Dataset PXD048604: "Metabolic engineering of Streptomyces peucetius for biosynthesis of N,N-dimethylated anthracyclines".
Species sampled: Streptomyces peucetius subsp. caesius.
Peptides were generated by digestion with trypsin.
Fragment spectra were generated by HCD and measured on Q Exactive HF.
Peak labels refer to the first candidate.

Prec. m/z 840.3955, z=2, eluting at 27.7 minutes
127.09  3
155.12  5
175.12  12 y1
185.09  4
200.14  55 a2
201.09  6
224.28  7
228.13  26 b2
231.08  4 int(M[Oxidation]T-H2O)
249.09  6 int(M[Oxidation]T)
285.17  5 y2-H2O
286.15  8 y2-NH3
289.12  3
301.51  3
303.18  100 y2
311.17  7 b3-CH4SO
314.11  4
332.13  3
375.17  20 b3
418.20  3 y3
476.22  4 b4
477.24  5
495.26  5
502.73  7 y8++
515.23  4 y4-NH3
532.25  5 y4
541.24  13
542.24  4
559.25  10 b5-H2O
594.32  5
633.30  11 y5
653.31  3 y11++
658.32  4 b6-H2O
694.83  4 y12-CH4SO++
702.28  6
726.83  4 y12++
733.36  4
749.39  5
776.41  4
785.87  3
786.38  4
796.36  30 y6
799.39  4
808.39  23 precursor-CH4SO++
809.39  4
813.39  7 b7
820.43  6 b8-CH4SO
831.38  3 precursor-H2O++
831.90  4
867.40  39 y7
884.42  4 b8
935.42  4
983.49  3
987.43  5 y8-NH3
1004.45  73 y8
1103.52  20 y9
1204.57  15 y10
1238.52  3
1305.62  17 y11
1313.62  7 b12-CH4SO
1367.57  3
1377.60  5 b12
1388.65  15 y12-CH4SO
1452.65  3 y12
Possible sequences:
1) [Carbamidomethyl]-GLM[Oxidation]TTVHAYTNDQR	likely, 70%
Observed mass: 1678.776 Da